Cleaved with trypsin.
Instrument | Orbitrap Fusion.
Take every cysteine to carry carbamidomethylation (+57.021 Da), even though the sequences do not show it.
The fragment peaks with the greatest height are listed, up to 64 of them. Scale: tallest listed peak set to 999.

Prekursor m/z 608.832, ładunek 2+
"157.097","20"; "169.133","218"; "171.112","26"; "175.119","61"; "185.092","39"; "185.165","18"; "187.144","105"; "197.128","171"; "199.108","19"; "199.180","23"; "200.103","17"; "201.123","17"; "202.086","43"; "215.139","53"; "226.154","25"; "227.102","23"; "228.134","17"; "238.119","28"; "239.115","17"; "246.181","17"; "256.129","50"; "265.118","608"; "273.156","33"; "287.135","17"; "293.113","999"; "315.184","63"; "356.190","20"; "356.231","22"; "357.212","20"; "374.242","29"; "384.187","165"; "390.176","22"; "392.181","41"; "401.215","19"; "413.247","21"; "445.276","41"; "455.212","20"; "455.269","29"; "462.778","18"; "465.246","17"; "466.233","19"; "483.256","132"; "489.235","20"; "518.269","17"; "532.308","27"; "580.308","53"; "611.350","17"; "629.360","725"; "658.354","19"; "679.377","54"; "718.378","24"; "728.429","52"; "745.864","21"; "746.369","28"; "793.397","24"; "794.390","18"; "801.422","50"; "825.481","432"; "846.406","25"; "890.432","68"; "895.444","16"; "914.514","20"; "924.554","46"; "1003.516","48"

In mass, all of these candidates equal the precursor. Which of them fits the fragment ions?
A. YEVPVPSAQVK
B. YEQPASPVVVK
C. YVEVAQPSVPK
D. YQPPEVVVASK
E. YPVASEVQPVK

Selected: A, YEVPVPSAQVK.

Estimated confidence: 0.99
Peak labels: 157.097 int. PS-CO | 169.133 int. VP-CO | 185.092 int. PS | 197.128 int. VP | 200.103 int. AQ | 228.134 int. QV | 238.119 int. PSA-H2O | 246.181 y(2) | 256.129 int. PSA | 265.118 a(2) | 287.135 int. SAQ | 293.113 b(2) | 315.184 y(6)^2 | 356.231 y(3)-H2O | 357.212 y(3)-NH3 | 374.242 y(3) | 384.187 int. PSAQ | 392.181 b(3) | 413.247 y(8)^2 | 445.276 y(4) | 462.778 y(9)^2 | 483.256 int. PSAQV | 489.235 b(4) | 532.308 y(5) | 580.308 int. PVPSAQ | 611.350 y(6)-H2O | 629.360 y(6) | 728.429 y(7) | 825.481 y(8) | 924.554 y(9)